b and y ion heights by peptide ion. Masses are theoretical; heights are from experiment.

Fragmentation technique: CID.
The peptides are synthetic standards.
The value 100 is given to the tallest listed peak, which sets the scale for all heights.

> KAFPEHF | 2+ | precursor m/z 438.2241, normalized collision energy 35
166.086/11 <y1>
200.139/7 <b2>
303.145/18 <y2>
338.658/5 <y5^2>
347.208/45 <b3>
355.685/100 <b6^2>
374.177/1 <y6^2>
432.188/10 <y3>
529.241/54 <y4>
573.303/30 <b5>
676.309/52 <y5>
710.362/26 <b6>
747.346/80 <y6>

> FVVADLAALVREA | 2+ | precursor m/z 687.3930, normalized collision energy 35
219.098/7 <y2>
247.144/7 <b2>
346.213/4 <b3>
375.199/68 <y3>
417.250/3 <b4>
474.267/45 <y4>
514.790/2 <y10^2>
532.277/5 <b5>
564.325/7 <y11^2>
578.348/100 <b11^2>
587.351/28 <y5>
613.859/7 <y12^2>
642.869/47 <b12^2>
645.361/19 <b6>
658.388/32 <y6>
716.398/21 <b7>
729.425/19 <y7>
787.435/22 <b8>
842.509/7 <y8>
900.519/47 <b9>
957.536/9 <y9>
999.587/57 <b10>
1028.573/10 <y10>
1127.642/10 <y11>
1155.688/34 <b11>

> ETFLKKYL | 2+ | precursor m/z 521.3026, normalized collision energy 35
231.098/7 <b2>
295.165/35 <y2>
310.176/2 <b5^2>
332.723/6 <y5^2>
374.224/2 <b6^2>
378.166/10 <b3>
406.257/75 <y6^2>
423.260/30 <y3>
455.755/100 <b7^2>
456.781/99 <y7^2>
491.250/15 <b4>
551.355/37 <y4>
619.345/3 <b5>
664.439/30 <y5>
747.440/33 <b6>
811.508/42 <y6>
910.503/18 <b7>
912.555/2 <y7>

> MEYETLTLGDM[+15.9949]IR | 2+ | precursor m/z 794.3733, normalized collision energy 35
261.090/2 <b2>
288.203/2 <y2>
424.154/4 <b3>
435.238/5 <y3>
550.265/19 <y4>
553.196/5 <b4>
607.287/100 <y5>
654.244/5 <b5>
664.332/8 <y11^2>
720.371/33 <y6>
728.853/1 <y12^2>
767.328/23 <b6>
821.419/50 <y7>
868.376/10 <b7>
934.503/14 <y8>
981.460/19 <b8>
1035.550/17 <y9>
1038.481/7 <b9>
1153.508/3 <b10>
1164.593/5 <y10>
1300.544/2 <b11>
1327.656/5 <y11>
1413.628/8 <b12>

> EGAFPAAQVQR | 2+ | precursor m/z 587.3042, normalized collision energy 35
258.108/8 <b3>
303.178/4 <y2>
385.219/34 <y7^2>
402.246/6 <y3>
405.177/11 <b4>
458.754/18 <y8^2>
530.305/10 <y4>
573.267/2 <b6>
601.342/10 <y5>
644.304/2 <b7>
672.379/6 <y6>
769.432/100 <y7>
772.362/1 <b8>
871.431/1 <b9>
916.500/5 <y8>
999.489/2 <b10>

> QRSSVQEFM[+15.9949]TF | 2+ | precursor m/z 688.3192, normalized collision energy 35
267.134/27 <y2>
279.653/1 <b5^2>
285.167/10 <b2>
372.199/4 <b3>
408.204/1 <b7^2>
414.169/18 <y3>
459.231/6 <b4>
481.738/8 <b8^2>
555.256/30 <b9^2>
558.299/34 <b5>
561.238/24 <y4>
605.780/100 <b10^2>
624.290/8 <y10^2>
815.401/39 <b7>
818.339/23 <y6>
917.407/4 <y7>
962.469/32 <b8>
1091.471/9 <y9>
1109.504/29 <b9>

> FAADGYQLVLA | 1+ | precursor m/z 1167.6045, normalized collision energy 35
462.198/2 <b5>
543.350/2 <y5>
625.262/1 <b6>
753.320/7 <b7>
763.435/1 <y7>
866.404/25 <b8>
949.499/4 <y9>
965.473/96 <b9>
1078.557/100 <b10>